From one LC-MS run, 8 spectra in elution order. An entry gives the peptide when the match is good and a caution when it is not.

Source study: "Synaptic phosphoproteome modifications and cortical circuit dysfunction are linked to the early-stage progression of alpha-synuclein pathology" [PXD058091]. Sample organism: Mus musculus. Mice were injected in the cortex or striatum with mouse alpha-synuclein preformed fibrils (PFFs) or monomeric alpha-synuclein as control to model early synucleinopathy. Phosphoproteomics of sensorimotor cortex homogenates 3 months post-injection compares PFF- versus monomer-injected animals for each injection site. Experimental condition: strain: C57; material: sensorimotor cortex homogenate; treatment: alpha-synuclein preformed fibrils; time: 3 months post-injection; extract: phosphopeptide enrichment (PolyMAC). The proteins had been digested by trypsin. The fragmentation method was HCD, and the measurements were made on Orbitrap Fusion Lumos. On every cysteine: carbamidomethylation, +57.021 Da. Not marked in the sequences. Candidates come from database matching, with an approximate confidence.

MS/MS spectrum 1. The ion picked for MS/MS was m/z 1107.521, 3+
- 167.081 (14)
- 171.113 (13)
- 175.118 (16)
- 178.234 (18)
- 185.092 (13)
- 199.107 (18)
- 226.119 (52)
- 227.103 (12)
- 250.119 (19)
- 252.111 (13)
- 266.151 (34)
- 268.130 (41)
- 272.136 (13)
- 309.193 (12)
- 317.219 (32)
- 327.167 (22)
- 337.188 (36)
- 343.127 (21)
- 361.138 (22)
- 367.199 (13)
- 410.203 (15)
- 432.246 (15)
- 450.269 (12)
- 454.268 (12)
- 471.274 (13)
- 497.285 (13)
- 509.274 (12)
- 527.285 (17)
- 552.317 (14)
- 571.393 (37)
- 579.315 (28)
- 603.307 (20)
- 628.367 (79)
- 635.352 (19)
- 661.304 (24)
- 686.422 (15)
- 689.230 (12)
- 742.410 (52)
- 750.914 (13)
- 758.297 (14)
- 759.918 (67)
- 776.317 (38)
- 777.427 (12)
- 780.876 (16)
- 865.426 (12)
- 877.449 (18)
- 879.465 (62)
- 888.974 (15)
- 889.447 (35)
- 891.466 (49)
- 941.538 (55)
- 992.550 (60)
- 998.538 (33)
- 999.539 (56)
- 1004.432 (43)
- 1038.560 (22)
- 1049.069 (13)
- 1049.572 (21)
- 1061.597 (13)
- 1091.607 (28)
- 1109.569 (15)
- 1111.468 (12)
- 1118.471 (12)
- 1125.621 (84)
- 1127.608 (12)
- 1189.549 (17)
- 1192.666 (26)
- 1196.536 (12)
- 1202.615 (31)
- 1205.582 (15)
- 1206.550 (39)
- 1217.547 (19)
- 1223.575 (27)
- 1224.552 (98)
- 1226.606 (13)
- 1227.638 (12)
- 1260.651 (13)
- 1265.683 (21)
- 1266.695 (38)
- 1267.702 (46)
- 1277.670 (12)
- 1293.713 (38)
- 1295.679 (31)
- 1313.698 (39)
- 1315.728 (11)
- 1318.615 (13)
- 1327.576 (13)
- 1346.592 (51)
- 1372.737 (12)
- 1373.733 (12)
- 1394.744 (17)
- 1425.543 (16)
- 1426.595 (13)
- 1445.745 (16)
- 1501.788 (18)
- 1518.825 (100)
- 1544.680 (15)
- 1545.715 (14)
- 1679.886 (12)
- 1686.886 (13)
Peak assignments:
* 175.118 = y1
* 571.393 = y5
* 686.422 = y6
* 941.538 = y9
* 471.274 = y9 2+
* 1125.621 = y11
* 1313.698 = y13
* 272.136 = b2
* 776.317 = b7
* 1004.432 = b19 2+
* 1295.679 = y13-H2O
* 1394.744 = y14-H2O
* 1679.886 = y17-H2O
* 758.297 = b7-H2O
* 1327.576 = b13-H2O
Best candidate: RDTSSNDINGGVEPT(+79.97)PSTVSTPSPSADLLGLR [doubtful, 20%] / RDTSSNDINGGVEPTPS(+79.97)TVSTPSPSADLLGLR [doubtful, 15%] / RDTSS(+79.97)NDINGGVEPTPSTVSTPSPSADLLGLR [doubtful, 10%] / RDTS(+79.97)SNDINGGVEPTPSTVSTPSPSADLLGLR [doubtful, 10%]
Positional isomers that this scan does not fully resolve.

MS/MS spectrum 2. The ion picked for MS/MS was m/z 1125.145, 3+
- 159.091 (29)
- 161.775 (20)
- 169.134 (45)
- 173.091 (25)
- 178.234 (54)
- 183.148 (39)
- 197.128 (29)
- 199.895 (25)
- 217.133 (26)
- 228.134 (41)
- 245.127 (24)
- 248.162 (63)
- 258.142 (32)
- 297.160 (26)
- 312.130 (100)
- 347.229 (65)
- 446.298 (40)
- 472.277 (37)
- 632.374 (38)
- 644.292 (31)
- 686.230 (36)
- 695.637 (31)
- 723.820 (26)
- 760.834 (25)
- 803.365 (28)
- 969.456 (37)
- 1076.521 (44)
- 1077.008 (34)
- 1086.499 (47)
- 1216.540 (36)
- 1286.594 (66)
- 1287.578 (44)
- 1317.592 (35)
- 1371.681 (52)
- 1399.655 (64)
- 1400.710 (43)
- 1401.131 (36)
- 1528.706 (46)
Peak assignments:
* 248.162 = y2
* 347.229 = y3
* 446.298 = y4
* 632.374 = y5
* 1086.499 = b10
* 1286.594 = b12
* 1399.655 = b13
* 1528.706 = b14
* 1317.592 = y12-H3PO4
* 723.820 = y13-H3PO4 2+
* 159.091 = imm(W)
Best candidate: MGPFVERGPDEAIEDGEEGS(+79.97)EDDAEWVVTK [fairly confident, 90%]
Modified residues: phosphorylation on S20
Theoretical neutral mass: 3372.4017 Da
Bonds covered: 8 of 29
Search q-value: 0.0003
Residues whose order the peaks leave open: M1-D10, E11-A12, D15-E25, T29-K30

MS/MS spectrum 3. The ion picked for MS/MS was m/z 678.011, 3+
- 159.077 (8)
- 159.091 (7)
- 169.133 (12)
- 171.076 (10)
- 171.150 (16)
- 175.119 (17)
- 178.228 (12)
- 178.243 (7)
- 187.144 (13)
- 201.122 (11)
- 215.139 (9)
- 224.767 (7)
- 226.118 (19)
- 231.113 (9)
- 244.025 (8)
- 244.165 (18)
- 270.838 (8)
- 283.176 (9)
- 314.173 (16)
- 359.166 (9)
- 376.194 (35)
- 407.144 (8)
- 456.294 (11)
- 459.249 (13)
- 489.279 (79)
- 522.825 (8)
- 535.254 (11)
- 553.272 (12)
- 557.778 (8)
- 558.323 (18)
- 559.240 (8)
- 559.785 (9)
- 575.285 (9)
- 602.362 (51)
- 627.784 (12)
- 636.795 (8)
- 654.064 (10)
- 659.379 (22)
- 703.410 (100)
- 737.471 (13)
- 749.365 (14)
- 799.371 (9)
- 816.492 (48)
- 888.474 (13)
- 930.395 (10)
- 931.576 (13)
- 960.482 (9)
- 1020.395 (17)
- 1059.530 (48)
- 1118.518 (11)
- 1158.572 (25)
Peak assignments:
* 175.119 = y1
* 376.194 = y3
* 489.279 = y4
* 602.362 = y5
* 703.410 = y6
* 816.492 = y7
* 159.077 = b2
* 1020.395 = b9
* 359.166 = y3-NH3
* 559.785 = b11-H3PO4 2+
* 187.144 = int(LT-CO)
* 201.122 = int(LS)
* 215.139 = int(LT)
* 226.118 = int(PQ)
Best candidate: GTPQT(+79.97)PKDDPVLTLLSNR [fairly confident, 95%]
Modified residues: phosphorylation on T5
Theoretical neutral mass: 2031.0038 Da
Bonds covered: 8 of 17
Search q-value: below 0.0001
Residues whose order the peaks leave open: G1-T2, P3-D9, P10-V11, S16-N17

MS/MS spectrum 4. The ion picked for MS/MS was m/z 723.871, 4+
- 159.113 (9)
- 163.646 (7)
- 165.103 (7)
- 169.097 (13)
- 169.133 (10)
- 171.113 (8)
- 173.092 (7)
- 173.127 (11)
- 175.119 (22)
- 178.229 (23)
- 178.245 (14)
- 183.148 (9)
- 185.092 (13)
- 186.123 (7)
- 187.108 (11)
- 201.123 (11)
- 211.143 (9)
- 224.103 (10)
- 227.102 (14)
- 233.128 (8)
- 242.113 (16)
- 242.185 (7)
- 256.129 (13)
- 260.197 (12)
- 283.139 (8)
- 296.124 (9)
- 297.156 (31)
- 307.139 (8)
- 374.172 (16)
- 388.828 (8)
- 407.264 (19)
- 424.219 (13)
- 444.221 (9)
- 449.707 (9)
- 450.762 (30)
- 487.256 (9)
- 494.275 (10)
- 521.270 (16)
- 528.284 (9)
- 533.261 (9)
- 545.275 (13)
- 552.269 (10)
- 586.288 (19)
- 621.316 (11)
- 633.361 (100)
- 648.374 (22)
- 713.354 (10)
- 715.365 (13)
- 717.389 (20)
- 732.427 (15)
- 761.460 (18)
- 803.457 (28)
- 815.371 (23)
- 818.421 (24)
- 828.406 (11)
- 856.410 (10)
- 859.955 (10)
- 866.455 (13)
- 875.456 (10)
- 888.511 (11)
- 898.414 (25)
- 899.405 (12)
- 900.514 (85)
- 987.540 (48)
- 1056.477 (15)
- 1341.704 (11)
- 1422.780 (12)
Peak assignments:
* 260.197 = y2
* 407.264 = y3
* 633.361 = y5
* 732.427 = y6
* 803.457 = y7
* 900.514 = y8
* 450.762 = y8 2+
* 987.540 = y9
* 494.275 = y9 2+
* 187.108 = b2
* 815.371 = b8
* 242.185 = y2-H2O
* 169.097 = b2-H2O
* 424.219 = b5-H3PO4
* 521.270 = b6-H3PO4
* 717.389 = b8-H3PO4
* 898.414 = b9-H2O
* 1056.477 = b11-H2O
* 159.113 = a2
* 171.113 = int(AV)
* 173.092 = int(TA)
* 173.127 = int(VT-CO)
* 185.092 = int(SP)
* 201.123 = int(VT)
* 227.102 = int(PE)
* 256.129 = int(SPA)
* 297.156 = int(PAQ)
* 374.172 = int(PEF)
* 444.221 = int(PAQF)
* 487.256 = int(PEFL)
Best candidate: VSAS(+79.97)PPPVTASTPAQFTSVSPAVPEFLK [fairly confident, 85%]
Modified residues: phosphorylation on S4
Theoretical neutral mass: 2891.4358 Da
Bonds covered: 9 of 27
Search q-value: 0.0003
Residues whose order the peaks leave open: V1-S2, A3-V8, T9-V19, P24-E25, L27-K28

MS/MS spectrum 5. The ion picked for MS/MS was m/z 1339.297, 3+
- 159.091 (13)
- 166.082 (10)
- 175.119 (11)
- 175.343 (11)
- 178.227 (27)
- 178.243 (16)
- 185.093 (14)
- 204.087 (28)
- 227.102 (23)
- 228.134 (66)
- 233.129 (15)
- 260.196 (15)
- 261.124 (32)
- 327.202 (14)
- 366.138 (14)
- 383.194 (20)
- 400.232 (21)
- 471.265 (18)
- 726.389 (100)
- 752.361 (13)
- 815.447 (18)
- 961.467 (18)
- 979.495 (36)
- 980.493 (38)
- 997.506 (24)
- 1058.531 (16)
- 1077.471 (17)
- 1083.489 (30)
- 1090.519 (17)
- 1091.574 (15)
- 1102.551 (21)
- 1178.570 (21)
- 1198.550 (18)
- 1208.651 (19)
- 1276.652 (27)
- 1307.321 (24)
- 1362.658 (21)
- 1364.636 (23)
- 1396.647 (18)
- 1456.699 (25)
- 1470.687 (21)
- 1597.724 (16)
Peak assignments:
* 175.119 = y1
* 400.232 = y4
* 471.265 = y5
* 726.389 = y8
* 1077.471 = y11
* 261.124 = b2
* 979.495 = y11-H3PO4
* 233.129 = a2
* 383.194 = int(PLGD)
* 980.493 = y11-H3PO4 iso1
Best candidate: YPLGDGCSTLLADVLQTHNTVFQEHAAPSS(+79.97)PGTAPAGR [tentative, 50%] / YPLGDGCSTLLADVLQTHNTVFQEHAAPS(+79.97)SPGTAPAGR [doubtful, 10%]
Positional isomers that this scan does not fully resolve.

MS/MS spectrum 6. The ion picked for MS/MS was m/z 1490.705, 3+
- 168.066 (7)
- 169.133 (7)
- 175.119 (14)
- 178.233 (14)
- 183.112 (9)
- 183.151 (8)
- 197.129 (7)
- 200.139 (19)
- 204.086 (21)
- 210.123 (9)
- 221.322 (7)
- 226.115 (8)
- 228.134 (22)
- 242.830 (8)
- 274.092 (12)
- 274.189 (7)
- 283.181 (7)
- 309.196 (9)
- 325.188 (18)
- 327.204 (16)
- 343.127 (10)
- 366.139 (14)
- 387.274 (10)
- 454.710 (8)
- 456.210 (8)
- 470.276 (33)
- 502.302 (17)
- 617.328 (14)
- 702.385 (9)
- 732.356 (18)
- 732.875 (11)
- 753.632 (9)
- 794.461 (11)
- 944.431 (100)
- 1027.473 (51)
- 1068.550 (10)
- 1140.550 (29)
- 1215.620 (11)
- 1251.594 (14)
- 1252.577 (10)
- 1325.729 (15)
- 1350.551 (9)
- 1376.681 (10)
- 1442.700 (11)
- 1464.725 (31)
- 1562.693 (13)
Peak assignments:
* 175.119 = y1
* 274.189 = y2
* 387.274 = y3
* 502.302 = y4
* 617.328 = y5
* 732.356 = y6
* 944.431 = y8
* 1027.473 = y17 2+
* 228.134 = b2
* 327.204 = b3
* 1140.550 = y10-H3PO4
* 1464.725 = y13-H3PO4
* 732.875 = y13-H3PO4 2+
* 210.123 = b2-H2O
* 309.196 = b3-H2O
* 200.139 = a2
* 169.133 = int(VP-CO)
* 197.129 = int(VP)
* 325.188 = int(PNI)
* 470.276 = int(PPFK)
Best candidate: QVVPPFKPNISGEFGLDNFDSQFTNEPVQLT(+79.97)PDDDDIVR [fairly confident, 90%]
Modified residues: phosphorylation on T31
Theoretical neutral mass: 4469.0741 Da
Bonds covered: 10 of 38
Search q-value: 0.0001
Residues whose order the peaks leave open: Q1-V2, P4-Q22, F23-T31, P32-D33

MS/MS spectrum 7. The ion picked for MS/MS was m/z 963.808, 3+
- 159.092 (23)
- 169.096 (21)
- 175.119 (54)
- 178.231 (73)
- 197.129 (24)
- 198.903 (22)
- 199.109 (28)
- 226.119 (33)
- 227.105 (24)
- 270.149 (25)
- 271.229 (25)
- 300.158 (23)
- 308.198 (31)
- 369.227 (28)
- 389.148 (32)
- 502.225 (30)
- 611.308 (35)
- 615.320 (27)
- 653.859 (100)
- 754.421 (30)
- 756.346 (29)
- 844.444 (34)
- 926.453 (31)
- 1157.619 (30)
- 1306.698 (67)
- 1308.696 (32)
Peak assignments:
* 175.119 = y1
* 369.227 = y3
* 754.421 = y8
* 1306.698 = y14
* 653.859 = y14 2+
* 389.148 = b3
* 502.225 = b4
* 615.320 = b5
* 169.096 = int(AP)
* 199.109 = int(PT)
* 308.198 = int(LPP)
* 159.092 = imm(W)
Best candidate: SDWLIVFS(+79.97)PDTELPPTGSLGGSLAPPR [leaning, 80%] / SDWLIVFSPDT(+79.97)ELPPTGSLGGSLAPPR [doubtful, 5%]
Positional isomers that this scan does not fully resolve.

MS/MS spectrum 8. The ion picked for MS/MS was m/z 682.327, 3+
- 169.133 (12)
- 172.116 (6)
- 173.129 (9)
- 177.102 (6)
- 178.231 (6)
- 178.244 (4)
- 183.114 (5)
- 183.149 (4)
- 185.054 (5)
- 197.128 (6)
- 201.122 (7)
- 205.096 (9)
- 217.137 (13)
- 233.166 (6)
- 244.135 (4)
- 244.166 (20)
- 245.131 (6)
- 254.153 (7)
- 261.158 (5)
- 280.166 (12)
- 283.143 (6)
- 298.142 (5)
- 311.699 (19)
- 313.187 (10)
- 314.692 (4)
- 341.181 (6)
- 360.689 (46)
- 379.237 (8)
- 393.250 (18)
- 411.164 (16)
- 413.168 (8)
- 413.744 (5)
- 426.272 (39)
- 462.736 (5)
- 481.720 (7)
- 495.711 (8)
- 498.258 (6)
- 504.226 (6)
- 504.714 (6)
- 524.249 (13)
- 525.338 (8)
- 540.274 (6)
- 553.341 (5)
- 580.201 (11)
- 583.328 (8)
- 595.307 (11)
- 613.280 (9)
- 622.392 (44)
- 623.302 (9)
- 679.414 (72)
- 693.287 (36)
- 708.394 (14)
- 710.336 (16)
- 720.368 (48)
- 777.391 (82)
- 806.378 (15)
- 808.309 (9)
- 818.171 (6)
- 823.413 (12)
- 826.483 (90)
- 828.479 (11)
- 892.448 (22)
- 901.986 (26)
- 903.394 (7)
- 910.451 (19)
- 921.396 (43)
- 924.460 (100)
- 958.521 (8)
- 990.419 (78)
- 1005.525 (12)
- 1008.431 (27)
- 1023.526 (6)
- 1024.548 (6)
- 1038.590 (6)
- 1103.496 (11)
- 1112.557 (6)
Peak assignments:
* 244.166 = y2
* 411.164 = y3
* 524.249 = y4
* 720.368 = y6
* 360.689 = y6 2+
* 777.391 = y7
* 924.460 = y8
* 462.736 = y8 2+
* 693.287 = b6
* 806.378 = b7
* 921.396 = b8
* 1008.431 = b9
* 313.187 = y3-H3PO4
* 426.272 = y4-H3PO4
* 525.338 = y5-H3PO4
* 622.392 = y6-H3PO4
* 311.699 = y6-H3PO4 2+
* 679.414 = y7-H3PO4
* 826.483 = y8-H3PO4
* 413.744 = y8-H3PO4 2+
* 280.166 = b3-H3PO4
* 393.250 = b4-H3PO4
* 595.307 = b6-H3PO4
* 708.394 = b7-H3PO4
* 903.394 = b8-H2O
* 910.451 = b9-H3PO4
* 990.419 = b9-H2O
* 1103.496 = b10-H2O
* 183.149 = a2
* 169.133 = int(PV-CO)
* 173.129 = int(IS-CO)
* 177.102 = int(FG-CO)
* 183.114 = int(IS-H2O)
* 197.128 = int(PV)
* 201.122 = int(IS)
* 205.096 = int(FG)
* 233.166 = int(IF-CO)
* 254.153 = int(GPV)
* 261.158 = int(IF)
* 580.201 = int(PS(+79.97)ISD)
Best candidate: LPS(+79.97)ISDLDSIFGPVLS(+79.97)PK [leaning, 80%] / LPSIS(+79.97)DLDSIFGPVLS(+79.97)PK [doubtful, 15%]
Positional isomers that this scan does not fully resolve.